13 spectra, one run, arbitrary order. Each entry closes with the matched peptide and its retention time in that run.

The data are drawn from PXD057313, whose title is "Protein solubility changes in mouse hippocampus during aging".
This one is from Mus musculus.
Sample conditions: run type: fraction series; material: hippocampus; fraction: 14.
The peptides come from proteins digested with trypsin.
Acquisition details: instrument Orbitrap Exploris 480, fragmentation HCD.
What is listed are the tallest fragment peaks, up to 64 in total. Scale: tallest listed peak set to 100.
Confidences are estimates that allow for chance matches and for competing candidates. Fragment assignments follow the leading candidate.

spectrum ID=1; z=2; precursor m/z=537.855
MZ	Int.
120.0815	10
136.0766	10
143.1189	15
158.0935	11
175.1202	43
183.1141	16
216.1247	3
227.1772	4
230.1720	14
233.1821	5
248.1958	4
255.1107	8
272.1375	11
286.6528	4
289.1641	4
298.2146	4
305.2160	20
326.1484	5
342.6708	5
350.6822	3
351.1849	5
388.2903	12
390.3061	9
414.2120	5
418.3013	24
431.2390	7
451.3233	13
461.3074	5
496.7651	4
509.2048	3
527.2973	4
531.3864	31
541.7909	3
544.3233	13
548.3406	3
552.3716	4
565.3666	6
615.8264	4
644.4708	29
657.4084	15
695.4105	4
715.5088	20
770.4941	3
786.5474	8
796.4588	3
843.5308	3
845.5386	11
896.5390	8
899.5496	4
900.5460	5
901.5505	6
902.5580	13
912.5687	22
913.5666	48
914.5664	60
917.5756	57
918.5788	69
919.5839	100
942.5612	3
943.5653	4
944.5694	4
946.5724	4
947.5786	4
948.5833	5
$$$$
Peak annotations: y1 +R 175.12, y2 +N 289.16, y4 +AA 431.24, y4^2 216.12, y5 +L 544.32, y6 +I 657.41, b1 +[TMTpro]-L 418.30, b2 +I 531.39, b3 +L 644.47, b4 +A 715.51, b5 +A 786.55, y1-NH3 158.09, y2-NH3 272.14, y4-NH3 414.21, y5-NH3 527.30, a1 390.31, internal-ILA 298.21, tag ion 305.22
Matches:
1. [TMTpro]-LILAANR, probability 98%
Retention time: 85.1 min

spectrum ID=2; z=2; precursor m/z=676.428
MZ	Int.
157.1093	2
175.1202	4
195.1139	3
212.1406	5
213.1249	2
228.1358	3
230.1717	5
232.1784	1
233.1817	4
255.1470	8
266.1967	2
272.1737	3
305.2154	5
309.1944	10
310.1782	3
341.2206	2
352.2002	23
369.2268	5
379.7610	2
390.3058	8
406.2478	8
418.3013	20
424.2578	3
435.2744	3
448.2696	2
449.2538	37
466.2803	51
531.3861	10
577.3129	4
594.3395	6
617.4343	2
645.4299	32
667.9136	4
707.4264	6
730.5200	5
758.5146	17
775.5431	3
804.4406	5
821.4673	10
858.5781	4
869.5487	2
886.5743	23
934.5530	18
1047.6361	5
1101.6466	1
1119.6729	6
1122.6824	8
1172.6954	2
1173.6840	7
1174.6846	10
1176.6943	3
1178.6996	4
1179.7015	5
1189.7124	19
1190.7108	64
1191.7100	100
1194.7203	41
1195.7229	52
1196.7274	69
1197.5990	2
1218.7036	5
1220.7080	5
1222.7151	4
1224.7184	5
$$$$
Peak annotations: y1 +R 175.12, y2 +P 272.17, y3 +P 369.23, y4 +P 466.28, y5 +Q 594.34, y6 +I 707.43, y7 +N 821.47, y8 +L 934.55, b1 +[TMTpro]-L 418.30, b2 +L 531.39, b3 +N 645.43, b4 +I 758.51, b5 +Q 886.57, y1-H2O 157.11, y2-NH3 255.15, y3-NH3 352.20, y4-H2O 448.27, y4-NH3 449.25, y5-NH3 577.31, y7-NH3 804.44, b5-NH3 869.55, a1 390.31, a3 617.43, a4 730.52, a5 858.58, prec-NH3^2 667.91, internal-LNI 341.22, tag ion 305.22
Matches:
1. [TMTpro]-LLNIQPPPR, probability 99%
Retention time: 90.3 min

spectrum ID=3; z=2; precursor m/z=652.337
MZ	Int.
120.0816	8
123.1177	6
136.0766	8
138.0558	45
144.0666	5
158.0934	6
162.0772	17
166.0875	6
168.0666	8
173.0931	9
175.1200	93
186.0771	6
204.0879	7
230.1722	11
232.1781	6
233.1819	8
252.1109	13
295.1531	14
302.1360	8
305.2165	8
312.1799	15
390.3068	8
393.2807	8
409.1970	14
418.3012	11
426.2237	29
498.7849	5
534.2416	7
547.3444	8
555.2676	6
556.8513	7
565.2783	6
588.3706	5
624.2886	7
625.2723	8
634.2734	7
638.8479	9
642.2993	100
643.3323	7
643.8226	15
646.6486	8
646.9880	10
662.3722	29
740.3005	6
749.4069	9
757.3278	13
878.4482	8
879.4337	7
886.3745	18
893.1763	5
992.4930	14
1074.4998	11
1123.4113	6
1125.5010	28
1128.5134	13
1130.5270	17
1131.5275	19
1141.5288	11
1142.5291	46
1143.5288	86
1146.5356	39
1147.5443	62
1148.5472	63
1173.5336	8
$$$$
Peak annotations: y1 +R 175.12, y2 +H 312.18, y3 +N 426.22, y4 +E 555.27, y5 +S 642.30, y6 +D 757.33, y7 +E 886.37, b1 +[TMTpro]-L 418.30, b2 +E 547.34, b3 +D 662.37, b4 +S 749.41, b5 +E 878.45, b6 +N 992.49, b7^2 +H 565.28, y1-NH3 158.09, y2-NH3 295.15, y3-NH3 409.20, y5-H2O 624.29, y5-NH3 625.27, y6-NH3 740.30, a1 390.31, prec-H2O^2 643.33, prec-NH3^2 643.82, internal-NH 252.11, tag ion 305.22
Matches:
1. [TMTpro]-LEDSENHR, probability 99%
Retention time: 14.2 min

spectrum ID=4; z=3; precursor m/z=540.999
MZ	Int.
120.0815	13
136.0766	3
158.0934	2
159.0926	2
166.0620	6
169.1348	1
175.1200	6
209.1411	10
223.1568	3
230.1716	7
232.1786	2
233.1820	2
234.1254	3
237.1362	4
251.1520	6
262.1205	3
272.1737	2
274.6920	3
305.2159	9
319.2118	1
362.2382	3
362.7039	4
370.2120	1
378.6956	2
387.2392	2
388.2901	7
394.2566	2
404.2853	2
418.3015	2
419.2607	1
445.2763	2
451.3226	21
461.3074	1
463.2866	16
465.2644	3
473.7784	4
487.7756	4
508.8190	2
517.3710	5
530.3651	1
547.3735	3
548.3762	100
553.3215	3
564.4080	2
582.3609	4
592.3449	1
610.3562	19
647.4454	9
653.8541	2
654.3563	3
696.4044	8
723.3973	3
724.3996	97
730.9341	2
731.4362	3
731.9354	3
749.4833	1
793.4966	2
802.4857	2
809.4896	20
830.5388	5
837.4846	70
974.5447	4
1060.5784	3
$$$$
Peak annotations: y1 +K[TMTpro] 451.32, y2 +P 548.38, y2^2 274.69, y3 +V 647.45, b1 +[TMTpro]-G 362.24, b2 +T 463.29, b3 +F 610.36, b4 +N 724.40, b5 +I 837.48, b6 +H 974.54, b6^2 487.78, y2-H2O 530.37, b2-H2O 445.28, b3-H2O 592.34, a3 582.36, a4 696.40, a5 809.49, internal-HV-CO 209.14, internal-IH-CO 223.16, internal-FN-CO 234.13, internal-HV 237.14, internal-IH 251.15, internal-FN 262.12, imm(F) 120.08, tag ion 305.22
Matches:
1. [TMTpro]-GTFNIHVPK[TMTpro], probability 99%
Retention time: 88.8 min

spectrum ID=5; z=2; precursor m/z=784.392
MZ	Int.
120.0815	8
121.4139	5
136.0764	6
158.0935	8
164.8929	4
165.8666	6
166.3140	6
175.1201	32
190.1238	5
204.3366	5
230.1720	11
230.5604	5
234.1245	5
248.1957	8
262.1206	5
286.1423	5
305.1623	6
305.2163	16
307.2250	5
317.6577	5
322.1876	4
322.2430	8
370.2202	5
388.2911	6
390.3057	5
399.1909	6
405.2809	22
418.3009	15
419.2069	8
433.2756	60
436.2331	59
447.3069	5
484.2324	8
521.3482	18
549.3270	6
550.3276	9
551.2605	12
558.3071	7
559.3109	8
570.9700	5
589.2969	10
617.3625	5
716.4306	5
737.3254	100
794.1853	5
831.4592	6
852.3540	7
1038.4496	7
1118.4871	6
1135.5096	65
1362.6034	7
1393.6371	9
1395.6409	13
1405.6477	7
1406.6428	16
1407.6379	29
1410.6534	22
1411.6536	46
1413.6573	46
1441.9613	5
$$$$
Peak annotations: y1 +R 175.12, y2 +F 322.19, y3 +N 436.23, y4 +D 551.26, y6 +GE 737.33, y7 +D 852.35, y9 +SV 1038.45, y10 +P 1135.51, b1 +[TMTpro]-Q 433.28, b3 +PS 617.36, b4 +V 716.43, b5 +D 831.46, y1-NH3 158.09, y2-NH3 305.16, y3-NH3 419.21, y10-NH3 1118.49, a1 405.28, internal-NF-CO 234.12, internal-NF 262.12, internal-PSVD 399.19, imm(F) 120.08, tag ion 305.22
Matches:
1. [TMTpro]-QPSVDGEDNFR, probability 99%
Retention time: 64.4 min

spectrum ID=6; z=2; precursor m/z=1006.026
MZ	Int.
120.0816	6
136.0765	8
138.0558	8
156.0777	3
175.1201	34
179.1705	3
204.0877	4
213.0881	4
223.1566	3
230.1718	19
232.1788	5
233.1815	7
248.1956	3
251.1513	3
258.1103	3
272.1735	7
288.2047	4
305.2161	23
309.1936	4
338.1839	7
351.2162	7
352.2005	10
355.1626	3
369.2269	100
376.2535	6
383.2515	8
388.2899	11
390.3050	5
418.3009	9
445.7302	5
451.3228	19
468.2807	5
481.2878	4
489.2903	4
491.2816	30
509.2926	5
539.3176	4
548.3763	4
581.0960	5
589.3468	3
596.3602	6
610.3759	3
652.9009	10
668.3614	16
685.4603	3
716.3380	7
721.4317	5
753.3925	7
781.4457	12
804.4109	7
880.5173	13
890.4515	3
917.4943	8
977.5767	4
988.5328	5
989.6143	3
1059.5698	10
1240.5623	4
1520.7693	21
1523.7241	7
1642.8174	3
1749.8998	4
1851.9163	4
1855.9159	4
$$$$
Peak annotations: y1 +R 175.12, y2 +P 272.17, y3 +P 369.23, y14 1520.77, b1 +[TMTpro]-A 376.25, b2 +D 491.28, b5 +PSE 804.41, b6 +L 917.49, b7 +A 988.53, b8 +A 1059.57, b13 1642.82, y3-H2O 351.22, y3-NH3 352.20, internal-DP 213.09, tag ion 305.22
Matches:
1. [TMTpro]-ADPSELAAPELEDPPR, probability 99%
Retention time: 90.4 min

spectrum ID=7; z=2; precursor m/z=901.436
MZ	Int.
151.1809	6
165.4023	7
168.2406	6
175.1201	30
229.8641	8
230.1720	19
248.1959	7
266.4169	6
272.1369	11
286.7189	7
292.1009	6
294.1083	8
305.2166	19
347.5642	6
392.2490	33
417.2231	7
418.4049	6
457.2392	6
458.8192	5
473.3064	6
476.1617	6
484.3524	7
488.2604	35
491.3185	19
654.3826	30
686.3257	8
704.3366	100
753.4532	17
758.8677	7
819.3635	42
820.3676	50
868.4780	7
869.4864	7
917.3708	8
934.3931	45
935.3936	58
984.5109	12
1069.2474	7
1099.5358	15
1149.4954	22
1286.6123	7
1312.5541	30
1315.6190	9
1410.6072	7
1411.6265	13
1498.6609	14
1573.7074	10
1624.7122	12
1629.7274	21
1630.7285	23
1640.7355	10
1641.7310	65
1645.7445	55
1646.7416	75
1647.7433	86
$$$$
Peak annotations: y1 +R 175.12, y4 +AGN 417.22, y5 +A 488.26, y7 +SE 704.34, y8 +D 819.36, y9 +D 934.39, b1 +[TMTpro]-S 392.25, b2 +V 491.32, b3 +Y 654.38, b4 +V 753.45, b5 +D 868.48, y2-NH3 272.14, y7-H2O 686.33, y9-NH3 917.37, b2-H2O 473.31, tag ion 305.22, b5 13C 869.49
Matches:
1. [TMTpro]-SVYVDDDSEAAGNR, probability 99%
Retention time: 57.3 min

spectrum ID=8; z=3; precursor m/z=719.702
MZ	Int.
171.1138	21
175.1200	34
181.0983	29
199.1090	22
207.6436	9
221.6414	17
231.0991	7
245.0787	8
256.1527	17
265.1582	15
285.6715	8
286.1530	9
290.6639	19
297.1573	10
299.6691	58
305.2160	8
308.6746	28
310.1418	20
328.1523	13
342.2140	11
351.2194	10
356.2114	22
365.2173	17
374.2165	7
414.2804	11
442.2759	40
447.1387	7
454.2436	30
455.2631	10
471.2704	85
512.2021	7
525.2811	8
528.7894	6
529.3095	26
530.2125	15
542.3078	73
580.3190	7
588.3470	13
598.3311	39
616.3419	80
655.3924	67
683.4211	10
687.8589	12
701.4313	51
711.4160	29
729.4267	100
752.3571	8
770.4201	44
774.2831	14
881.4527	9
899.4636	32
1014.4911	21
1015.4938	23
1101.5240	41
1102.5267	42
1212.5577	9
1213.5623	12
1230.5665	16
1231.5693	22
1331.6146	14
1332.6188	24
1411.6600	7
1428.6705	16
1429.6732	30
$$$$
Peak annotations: y1 +R 175.12, y3 +AQ 374.22, y4 +P 471.27, y5 +A 542.31, y6 +I 655.39, y7 +D 770.42, y8 +E 899.46, y9 +D 1014.49, y10 +S 1101.52, y11 +E 1230.57, y12 +T 1331.61, y13 +P 1428.67, b1 +[TMTpro]-H 442.28, b1^2 221.64, b2 +S 529.31, b2^2 265.16, b3 +S 616.34, b3^2 308.67, b4 +L 729.43, b4^2 365.22, b7^2 +PTE 528.79, y2-NH3 286.15, y4-NH3 454.24, y5-NH3 525.28, y8-H2O 881.45, y11-H2O 1212.56, b2-H2O^2 256.15, b3-H2O 598.33, b3-H2O^2 299.67, b4-H2O 711.42, b4-H2O^2 356.21, b6-H2O^2 455.26, a1 414.28, a3 588.35, a4 701.43, internal-PT-CO 171.11, internal-PT-H2O 181.10, internal-PT 199.11, internal-TE 231.10, internal-DE 245.08, internal-PAQ 297.16, internal-PTE-H2O 310.14, internal-PTE 328.15, internal-SDED 447.14, internal-PTESD 530.21, tag ion 305.22, y9 13C 1015.49, y10 13C 1102.53, y11-H2O 13C 1213.56, y11 13C 1231.57
Matches:
1. [TMTpro]-HSSLPTESDEDIAPAQR, probability 99%
Retention time: 64.9 min

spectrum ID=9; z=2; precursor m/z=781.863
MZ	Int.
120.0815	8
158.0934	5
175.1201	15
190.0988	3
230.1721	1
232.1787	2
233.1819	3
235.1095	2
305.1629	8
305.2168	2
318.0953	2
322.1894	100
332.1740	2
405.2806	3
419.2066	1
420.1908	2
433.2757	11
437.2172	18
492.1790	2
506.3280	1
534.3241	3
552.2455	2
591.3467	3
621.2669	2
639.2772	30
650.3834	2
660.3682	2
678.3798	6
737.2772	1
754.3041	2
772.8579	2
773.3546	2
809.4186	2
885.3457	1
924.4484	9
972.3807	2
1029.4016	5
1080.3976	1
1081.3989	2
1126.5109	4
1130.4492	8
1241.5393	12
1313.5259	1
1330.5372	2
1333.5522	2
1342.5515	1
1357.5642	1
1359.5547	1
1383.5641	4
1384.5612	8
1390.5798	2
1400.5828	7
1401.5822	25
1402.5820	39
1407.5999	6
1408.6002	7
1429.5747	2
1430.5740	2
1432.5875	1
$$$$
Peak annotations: y1 +R 175.12, y2 +F 322.19, y3 +D 437.22, y4 +D 552.25, y5 +S 639.28, y6 +D 754.30, y7 +M 885.35, y8 +S 972.38, y9 +G 1029.40, y10 +T 1130.45, b1 +[TMTpro]-Q 433.28, b2 +T 534.32, b3 +G 591.35, b4 +S 678.38, b5 +M 809.42, b6 +D 924.45, b8 +SD 1126.51, b9 +D 1241.54, y1-NH3 158.09, y2-NH3 305.16, y3-H2O 419.21, y3-NH3 420.19, y5-H2O 621.27, y6-NH3 737.28, b4-H2O 660.37, a1 405.28, a2 506.33, a4 650.38, prec-H2O^2 772.86, prec-NH3^2 773.35, internal-DSD 318.10, imm(F) 120.08, tag ion 305.22
Matches:
1. [TMTpro]-QTGSMDSDDFR, probability 99%
Retention time: 54.6 min

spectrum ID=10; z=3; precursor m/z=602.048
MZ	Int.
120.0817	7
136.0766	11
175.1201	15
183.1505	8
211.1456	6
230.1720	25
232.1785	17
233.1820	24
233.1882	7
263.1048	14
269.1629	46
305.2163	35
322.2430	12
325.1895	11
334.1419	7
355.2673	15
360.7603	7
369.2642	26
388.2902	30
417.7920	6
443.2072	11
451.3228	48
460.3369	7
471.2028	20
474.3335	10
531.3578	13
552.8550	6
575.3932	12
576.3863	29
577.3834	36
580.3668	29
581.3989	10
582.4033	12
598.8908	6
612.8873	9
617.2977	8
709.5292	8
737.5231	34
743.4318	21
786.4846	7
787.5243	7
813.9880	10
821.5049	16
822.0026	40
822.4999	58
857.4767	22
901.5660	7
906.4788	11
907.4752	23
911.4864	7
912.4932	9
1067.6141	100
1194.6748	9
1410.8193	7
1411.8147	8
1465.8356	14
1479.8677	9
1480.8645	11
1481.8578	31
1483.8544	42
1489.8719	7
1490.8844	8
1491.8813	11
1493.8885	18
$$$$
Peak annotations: y1 +K[TMTpro] 451.32, y2 +E 580.37, y3 +Y 743.43, y4 +N 857.48, y6 +PL 1067.61, b1 +[TMTpro]-K[TMTpro] 737.52, b1^2 369.26, b2^2 +P 417.79, b3^2 +L 474.33, b4^2 +N 531.36, b5^2 +Y 612.89, a1 709.53, internal-PLN 325.19, internal-PLNYE 617.30, imm(Y) 136.08, tag ion 305.22
Matches:
1. [TMTpro]-K[TMTpro]PLNYEK[TMTpro], probability 99%
Retention time: 78.5 min

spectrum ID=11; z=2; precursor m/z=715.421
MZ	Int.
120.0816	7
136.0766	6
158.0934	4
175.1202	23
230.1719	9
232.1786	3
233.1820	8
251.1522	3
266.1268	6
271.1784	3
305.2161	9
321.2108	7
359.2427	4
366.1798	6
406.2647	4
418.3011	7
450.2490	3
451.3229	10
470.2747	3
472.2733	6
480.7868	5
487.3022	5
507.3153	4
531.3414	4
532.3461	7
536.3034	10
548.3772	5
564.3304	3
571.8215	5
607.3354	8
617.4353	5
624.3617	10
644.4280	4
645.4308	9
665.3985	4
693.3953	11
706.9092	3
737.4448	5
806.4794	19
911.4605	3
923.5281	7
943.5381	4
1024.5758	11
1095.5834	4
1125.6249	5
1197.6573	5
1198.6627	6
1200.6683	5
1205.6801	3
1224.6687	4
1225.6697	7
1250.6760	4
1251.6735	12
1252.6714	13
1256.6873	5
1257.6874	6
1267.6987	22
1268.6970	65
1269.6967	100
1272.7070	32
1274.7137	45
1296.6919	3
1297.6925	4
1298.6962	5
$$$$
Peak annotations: y1 +R 175.12, y3 +AL 359.24, y4 +Q 487.30, y5 +H 624.36, y6 +L 737.44, y7 +W 923.53, y8 +T 1024.58, b1 +[TMTpro]-T 406.26, b2 +T 507.32, b3 +W 693.40, b4 +L 806.48, b5 +H 943.54, b5^2 472.27, b6^2 +Q 536.30, b7^2 +A 571.82, y1-NH3 158.09, y2-NH3 271.18, y4-NH3 470.27, y5-NH3 607.34, a3 665.40, prec-NH3^2 706.91, internal-LHQA 450.25, tag ion 305.22
Matches:
1. [TMTpro]-TTWLHQALR, probability 99%
Retention time: 87.3 min

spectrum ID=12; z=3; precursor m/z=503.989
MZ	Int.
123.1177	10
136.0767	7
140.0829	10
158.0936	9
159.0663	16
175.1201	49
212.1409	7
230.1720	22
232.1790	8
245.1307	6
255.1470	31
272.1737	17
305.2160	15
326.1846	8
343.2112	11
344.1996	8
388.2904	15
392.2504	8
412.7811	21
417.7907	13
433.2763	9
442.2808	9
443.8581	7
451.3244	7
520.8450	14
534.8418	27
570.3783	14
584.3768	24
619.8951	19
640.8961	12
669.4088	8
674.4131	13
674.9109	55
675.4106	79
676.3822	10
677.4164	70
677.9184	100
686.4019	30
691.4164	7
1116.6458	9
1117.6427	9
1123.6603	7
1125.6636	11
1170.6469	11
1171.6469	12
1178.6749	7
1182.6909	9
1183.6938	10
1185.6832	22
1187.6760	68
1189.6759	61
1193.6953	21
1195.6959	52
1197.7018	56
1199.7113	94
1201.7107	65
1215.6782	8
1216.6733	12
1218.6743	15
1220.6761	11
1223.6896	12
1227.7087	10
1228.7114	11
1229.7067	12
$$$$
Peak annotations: y1 +R 175.12, y2 +P 272.17, y3 +A 343.21, y4 +V 442.28, y6 +PF 686.40, b1 +[TMTpro]-S 392.25, b2^2 +K[TMTpro] 412.78, b4^2 +PF 534.84, b5^2 +V 584.38, b6^2 +A 619.90, y1-NH3 158.09, y2-NH3 255.15, y3-NH3 326.18, tag ion 305.22
Matches:
1. [TMTpro]-SK[TMTpro]PFVAPR, probability 99%
Retention time: 60.6 min

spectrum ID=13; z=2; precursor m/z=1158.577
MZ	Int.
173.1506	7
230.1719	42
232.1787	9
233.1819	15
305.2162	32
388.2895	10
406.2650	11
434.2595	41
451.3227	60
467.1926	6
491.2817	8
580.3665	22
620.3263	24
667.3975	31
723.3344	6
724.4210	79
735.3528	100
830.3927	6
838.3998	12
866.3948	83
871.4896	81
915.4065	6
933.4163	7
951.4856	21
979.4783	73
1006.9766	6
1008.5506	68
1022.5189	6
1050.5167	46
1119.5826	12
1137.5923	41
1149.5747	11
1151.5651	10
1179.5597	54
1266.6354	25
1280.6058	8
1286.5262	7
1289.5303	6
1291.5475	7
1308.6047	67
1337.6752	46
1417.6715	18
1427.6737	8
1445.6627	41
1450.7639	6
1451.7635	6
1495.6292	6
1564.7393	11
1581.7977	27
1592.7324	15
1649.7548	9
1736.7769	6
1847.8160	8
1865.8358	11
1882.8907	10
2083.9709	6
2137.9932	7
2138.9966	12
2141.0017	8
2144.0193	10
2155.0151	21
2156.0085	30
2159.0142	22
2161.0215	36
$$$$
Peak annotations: y1 +K[TMTpro] 451.32, y2 +E 580.37, y3 +S 667.40, y4 +G 724.42, y5 +F 871.49, y6 +H 1008.55, y7 +E 1137.59, y8 +E 1266.64, y9 +A 1337.68, y10 +I 1450.76, y11 +M 1581.80, y14 +GED 1882.89, b1 +[TMTpro]-E 434.26, b2 +G 491.28, b3 +E 620.33, b4 +D 735.35, b5 +M 866.39, b6 +I 979.48, b7 +A 1050.52, b8 +E 1179.56, b9 +E 1308.60, b10 +H 1445.66, b10^2 723.33, b11 +F 1592.73, b12 +G 1649.75, b13 +S 1736.78, b14 +E 1865.84, b14^2 933.42, y7-H2O 1119.58, b14-H2O 1847.82, a1 406.27, a5 838.40, a6 951.49, a7 1022.52, a8 1151.57, a9 1280.61, a10 1417.67, a11 1564.74, prec-H2O^2 1149.57, internal-AEEH 467.19, tag ion 305.22, y10 13C 1451.76
Matches:
1. [TMTpro]-EGEDMIAEEHFGSEK[TMTpro], probability 99%
Retention time: 88.5 min